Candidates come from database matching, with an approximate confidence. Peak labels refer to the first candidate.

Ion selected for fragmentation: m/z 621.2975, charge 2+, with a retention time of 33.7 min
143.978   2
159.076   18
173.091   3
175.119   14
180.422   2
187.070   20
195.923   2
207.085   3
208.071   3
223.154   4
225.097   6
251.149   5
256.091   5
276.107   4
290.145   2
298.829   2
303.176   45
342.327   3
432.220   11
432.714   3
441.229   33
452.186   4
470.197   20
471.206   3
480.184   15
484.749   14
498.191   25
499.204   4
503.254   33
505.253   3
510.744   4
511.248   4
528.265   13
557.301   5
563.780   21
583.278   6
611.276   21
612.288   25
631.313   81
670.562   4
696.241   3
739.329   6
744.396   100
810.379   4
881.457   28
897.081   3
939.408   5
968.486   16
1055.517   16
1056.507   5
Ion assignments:
y6: 744.396
y5: 631.313
y2: 303.176
y4: 503.254
y7++: 441.229
y7: 881.457
b5: 498.191
precursor-H2O++: 612.288
b6: 611.276
y10++: 563.780
b2: 187.070
a5: 470.197
a2: 159.076
y9: 1055.517
y8: 968.486
b5-H2O: 480.184
y8++: 484.749
y1: 175.119
y9++: 528.265
y3: 432.220
internal SH: 225.097
b7: 739.329
a6: 583.278
b3-H2O: 256.091
b9: 939.408
internal HL: 251.149
internal HL-CO: 223.154
y7-NH3++: 432.714
internal SH-H2O: 207.085
First choice: DASSHLQAEQR
ID confidence: 99%
Modified residues: none
Theoretical neutral mass: 1240.5796 Da
Precursor error: +0.7 ppm
Matched intensity: 90%

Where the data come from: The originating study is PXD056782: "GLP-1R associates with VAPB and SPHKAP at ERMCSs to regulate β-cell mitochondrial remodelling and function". Sample from Rattus norvegicus. Experimental condition: material: beta cell line (insulinoma cells); extract: anti-FLAG co-immunoprecipitate, on-bead tryptic digest. Peptides were produced with trypsin as the protease. Measured on Q Exactive (HCD).